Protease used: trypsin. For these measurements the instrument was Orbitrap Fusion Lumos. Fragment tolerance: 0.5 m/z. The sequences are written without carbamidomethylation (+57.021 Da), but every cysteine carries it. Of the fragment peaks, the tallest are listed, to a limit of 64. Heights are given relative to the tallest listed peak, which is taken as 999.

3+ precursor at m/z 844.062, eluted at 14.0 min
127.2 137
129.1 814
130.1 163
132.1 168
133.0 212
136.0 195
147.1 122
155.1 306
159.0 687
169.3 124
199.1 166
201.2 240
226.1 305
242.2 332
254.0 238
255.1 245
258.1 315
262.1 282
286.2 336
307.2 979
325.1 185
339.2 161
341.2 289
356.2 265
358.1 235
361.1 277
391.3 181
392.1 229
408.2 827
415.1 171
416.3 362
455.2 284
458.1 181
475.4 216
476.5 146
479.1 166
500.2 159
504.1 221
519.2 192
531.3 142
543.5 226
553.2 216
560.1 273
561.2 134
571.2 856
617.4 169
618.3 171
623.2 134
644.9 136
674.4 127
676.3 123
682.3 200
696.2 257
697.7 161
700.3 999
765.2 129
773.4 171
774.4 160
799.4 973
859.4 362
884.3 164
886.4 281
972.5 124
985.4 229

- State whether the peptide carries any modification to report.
  No, none to report.

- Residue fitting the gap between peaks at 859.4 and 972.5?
  The two peaks differ by 113.1; this matches leucine or isoleucine (L/I), residue mass 113.1.

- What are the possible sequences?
  LKNPQDYINCAEVWVEYTCK (secure)

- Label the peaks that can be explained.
  m/z 700.3: y5
m/z 307.2: y2
m/z 799.4: y6
m/z 571.2: y4
m/z 408.2: y3
m/z 129.1: y1-H2O
m/z 159.0: W immonium
m/z 859.4: b7
m/z 286.2: y4 2+
m/z 242.2: b2
m/z 356.2: b3
m/z 985.4: y7
m/z 682.3: y5-H2O
m/z 136.0: Y immonium
m/z 773.4: b13 2+
m/z 339.2: b3-NH3
m/z 972.5: b8
m/z 147.1: y1

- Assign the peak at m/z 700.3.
  mz=700.3; ion=y5; description=the last 5 residues (EYTCK), charge 1+

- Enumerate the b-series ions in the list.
  b2, b3, b7, b8 and b13.

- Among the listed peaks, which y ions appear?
  y1, y2, y3, y4, y5, y6 and y7.